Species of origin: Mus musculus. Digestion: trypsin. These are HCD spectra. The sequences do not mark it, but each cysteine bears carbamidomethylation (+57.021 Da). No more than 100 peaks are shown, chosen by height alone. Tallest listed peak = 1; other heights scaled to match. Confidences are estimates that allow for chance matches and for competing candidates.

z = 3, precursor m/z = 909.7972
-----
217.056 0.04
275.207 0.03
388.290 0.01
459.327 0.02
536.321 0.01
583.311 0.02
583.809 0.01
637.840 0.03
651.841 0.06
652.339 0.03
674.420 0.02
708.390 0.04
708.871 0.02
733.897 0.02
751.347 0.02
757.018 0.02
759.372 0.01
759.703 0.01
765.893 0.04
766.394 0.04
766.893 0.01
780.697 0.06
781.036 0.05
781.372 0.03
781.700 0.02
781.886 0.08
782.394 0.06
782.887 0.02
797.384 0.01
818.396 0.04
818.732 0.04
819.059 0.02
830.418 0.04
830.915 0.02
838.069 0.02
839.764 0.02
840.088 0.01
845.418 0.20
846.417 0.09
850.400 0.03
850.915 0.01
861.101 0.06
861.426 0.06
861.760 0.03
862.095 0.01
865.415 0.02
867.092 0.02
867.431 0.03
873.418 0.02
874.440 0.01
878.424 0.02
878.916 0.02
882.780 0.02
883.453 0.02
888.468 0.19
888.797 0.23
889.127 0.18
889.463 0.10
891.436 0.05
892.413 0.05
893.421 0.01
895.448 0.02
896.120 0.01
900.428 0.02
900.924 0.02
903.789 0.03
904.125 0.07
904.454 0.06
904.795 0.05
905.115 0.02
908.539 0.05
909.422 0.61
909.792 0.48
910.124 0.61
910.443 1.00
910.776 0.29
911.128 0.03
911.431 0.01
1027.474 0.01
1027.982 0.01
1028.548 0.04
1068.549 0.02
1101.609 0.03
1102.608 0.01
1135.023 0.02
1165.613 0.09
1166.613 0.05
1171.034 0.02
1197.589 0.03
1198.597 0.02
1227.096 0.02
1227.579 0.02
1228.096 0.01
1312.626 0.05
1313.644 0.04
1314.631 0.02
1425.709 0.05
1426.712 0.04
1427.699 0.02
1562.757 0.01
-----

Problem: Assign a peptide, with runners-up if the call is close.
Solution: TSNRPLM[Oxidation]VIHHLDECPHSQALKK 0.99

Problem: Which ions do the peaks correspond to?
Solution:
275.207	y_2
388.290	y_3
459.327	y_4
674.420	y_6
1068.549	y_9
1197.589	y_10
1312.626	y_11
1425.709	y_12
1562.757	y_13
781.886	y_13^2
850.400	y_14^2
1028.548	b_9
1165.613	b_10
583.311	b_10^2
651.841	b_11^2
708.390	b_12^2
765.893	b_13^2
830.418	b_14^2
1027.474	b_17^2
1135.023	b_19^2
1227.096	b_21^2
1101.609	b_10-CH4SO
888.468	p-CH4SO^3
903.789	p-H2O^3
904.125	p-NH3^3
909.792	p^3
583.809	b_10^2 13C
652.339	b_11^2 13C
766.394	b_13^2 13C
766.893	b_13^2 13C2
782.394	y_13^2 13C
830.915	b_14^2 13C
888.797	p-CH4SO^3 13C
889.127	p-CH4SO^3 13C2
889.463	p-CH4SO^3 13C3
904.454	p-NH3^3 13C
904.795	p-NH3^3 13C2
910.124	p^3 13C
1027.982	b_17^2 13C
1102.608	b_10-CH4SO 13C
1166.613	b_10 13C
1198.597	y_10 13C
1426.712	y_12 13C

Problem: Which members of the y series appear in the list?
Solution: y2, y3, y4, y6, y9, y10, y11, y12, y13 and y14.

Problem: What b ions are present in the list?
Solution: b9, b10, b11, b12, b13, b14, b17, b19 and b21.

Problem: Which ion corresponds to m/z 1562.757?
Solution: The ion at m/z 1562.757 is y_13, corresponding to the last 13 residues (HLDECPHSQALKK), charge 1+.

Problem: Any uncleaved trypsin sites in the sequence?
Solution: The missed-cleavage count is 1, with no cut after K22.